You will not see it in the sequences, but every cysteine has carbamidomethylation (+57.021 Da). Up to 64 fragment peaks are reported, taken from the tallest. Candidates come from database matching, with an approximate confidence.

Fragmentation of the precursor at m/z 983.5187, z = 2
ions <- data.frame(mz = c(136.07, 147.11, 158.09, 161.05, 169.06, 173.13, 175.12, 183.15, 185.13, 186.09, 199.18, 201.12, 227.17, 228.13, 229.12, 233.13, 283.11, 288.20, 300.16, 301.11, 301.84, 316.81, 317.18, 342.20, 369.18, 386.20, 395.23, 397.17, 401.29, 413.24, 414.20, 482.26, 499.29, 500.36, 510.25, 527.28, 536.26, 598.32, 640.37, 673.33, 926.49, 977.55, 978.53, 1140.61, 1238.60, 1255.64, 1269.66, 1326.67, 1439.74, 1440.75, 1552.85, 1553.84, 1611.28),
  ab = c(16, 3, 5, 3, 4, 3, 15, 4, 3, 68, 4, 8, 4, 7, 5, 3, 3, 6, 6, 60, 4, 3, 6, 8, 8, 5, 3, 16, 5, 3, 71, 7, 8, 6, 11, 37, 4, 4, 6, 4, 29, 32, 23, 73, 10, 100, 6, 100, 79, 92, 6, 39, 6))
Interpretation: NADLILAN(+0.98)YYANEVLLR
Certainty: confident
Chemical formula: C89H140N22O28; Monoisotopic mass: 1965.0207 Da; Precursor error: +1.1 ppm; Intensity explained: 87%; Bonds covered: 13 of 16; Taxon: Sordaria macrospora; Order not shown by the fragments: Y10-E13
Marked peaks:
1326.67	y_11
1255.64	y_10
1440.75	y_12+i
1439.74	y_12
1140.61	y_9
414.20	b_4
186.09	b_2
301.11	b_3
527.28	b_5
977.55	y_8
926.49	y_16²⁺
136.07	imm. Y
397.17	b_4-NH3
175.12	y_1
510.25	b_5-NH3
1238.60	y_10-NH3
201.12	int. DL-CO
499.29	a_5
342.20	int. DLI
1552.85	y_13
288.20	y_2
640.37	b_6
300.16	int. ADL
500.36	y_4
401.29	y_3
229.12	int. DL
386.20	a_4
158.09	a_2
169.06	b_2-NH3
199.18	int. LI-CO
227.17	int. LI
413.24	int. ADLI
283.11	b_3-H2O
185.13	int. LA

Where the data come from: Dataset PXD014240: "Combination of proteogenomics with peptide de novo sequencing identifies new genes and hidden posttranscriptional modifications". Source species: Sordaria macrospora. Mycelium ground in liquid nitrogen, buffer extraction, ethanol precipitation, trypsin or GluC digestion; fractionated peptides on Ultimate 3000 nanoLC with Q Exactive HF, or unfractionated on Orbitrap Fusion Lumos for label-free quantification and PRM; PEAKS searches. The sample: strain: R19027 (wild type); genotype: wild type; genome: PRJNA391581; material: mycelium; time: 7 days; medium: BMM liquid medium; method: trypsin digestion, pH 8. Protease for the digest: trypsin.